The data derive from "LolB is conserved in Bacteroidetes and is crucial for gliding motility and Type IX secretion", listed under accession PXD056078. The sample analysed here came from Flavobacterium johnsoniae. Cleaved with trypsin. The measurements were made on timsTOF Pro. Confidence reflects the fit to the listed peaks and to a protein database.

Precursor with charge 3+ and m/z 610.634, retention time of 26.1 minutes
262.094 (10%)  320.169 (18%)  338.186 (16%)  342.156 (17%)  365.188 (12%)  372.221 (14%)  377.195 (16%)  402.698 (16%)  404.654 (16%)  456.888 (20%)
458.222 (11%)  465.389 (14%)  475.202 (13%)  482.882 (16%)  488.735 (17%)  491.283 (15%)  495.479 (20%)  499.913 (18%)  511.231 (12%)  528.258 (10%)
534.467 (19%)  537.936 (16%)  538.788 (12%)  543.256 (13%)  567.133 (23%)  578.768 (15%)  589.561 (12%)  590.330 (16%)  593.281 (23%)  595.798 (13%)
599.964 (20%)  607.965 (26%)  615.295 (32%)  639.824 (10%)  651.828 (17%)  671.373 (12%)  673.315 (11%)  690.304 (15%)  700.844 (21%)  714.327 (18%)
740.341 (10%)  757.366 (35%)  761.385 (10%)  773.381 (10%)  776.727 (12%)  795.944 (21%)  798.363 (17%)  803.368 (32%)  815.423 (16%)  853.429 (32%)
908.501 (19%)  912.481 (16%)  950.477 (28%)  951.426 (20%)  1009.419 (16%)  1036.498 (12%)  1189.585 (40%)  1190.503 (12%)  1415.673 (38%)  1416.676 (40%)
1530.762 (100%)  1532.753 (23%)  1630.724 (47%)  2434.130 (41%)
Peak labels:
  1530.762 y_13+
  1416.676 y_12+
  1189.585 y_10+
  757.366 y_13-NH3++
  651.828 y_11++
  590.330 y_5+
  815.423 y_14++
  773.381 y_7-H2O+
Best candidate: EAVNNLNHFSNTISNR
Chance of being right: 90%
Also possible: none close
Calculated monoisotopic mass: 1828.8816 Da
Matched intensity: 21%
Bond coverage: 6 of 15